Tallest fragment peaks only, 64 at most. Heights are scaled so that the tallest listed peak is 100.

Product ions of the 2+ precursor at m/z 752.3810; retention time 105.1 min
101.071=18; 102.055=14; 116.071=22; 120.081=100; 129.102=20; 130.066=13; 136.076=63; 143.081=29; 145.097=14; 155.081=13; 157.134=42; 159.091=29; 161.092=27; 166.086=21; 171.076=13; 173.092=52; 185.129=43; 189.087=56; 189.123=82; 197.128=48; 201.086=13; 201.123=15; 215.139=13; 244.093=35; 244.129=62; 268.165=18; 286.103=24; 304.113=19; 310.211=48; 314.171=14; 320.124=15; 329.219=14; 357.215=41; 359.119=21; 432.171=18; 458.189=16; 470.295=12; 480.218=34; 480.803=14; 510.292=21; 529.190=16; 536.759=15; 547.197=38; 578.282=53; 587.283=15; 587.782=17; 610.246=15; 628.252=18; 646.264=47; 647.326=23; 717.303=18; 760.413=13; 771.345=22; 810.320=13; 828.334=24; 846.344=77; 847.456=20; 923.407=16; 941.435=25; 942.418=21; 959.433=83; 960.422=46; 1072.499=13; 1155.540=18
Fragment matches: 101.07 [imm. Q], 102.06 [imm. E], 161.09 [a2], 171.08 [b2-H2O], 189.09 [b2], 189.12 [y2], 244.13 [int TAA], 286.10 [b3-H2O], 304.11 [b3], 314.17 [int AEL], 357.22 [int ITAA], 359.12 [int DQD], 432.17 [b4], 458.19 [int DQDV], 529.19 [b5-H2O], 547.20 [b5], 628.25 [b6-H2O], 646.26 [b6], 717.30 [b7], 828.33 [b8-H2O], 846.34 [b8], 959.43 [b9], 1155.54 [b11-H2O]
Candidate: STDQDVAELITAAIG
Reliability: near certain, 99%
Calculated mass: 1502.7464 Da | Matched intensity: 41% | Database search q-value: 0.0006 | Neutral mass: 1502.747 Da

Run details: Organism of origin: Drosophila melanogaster. The protease here was trypsin. Mass spectrometer Q Exactive, fragmentation HCD.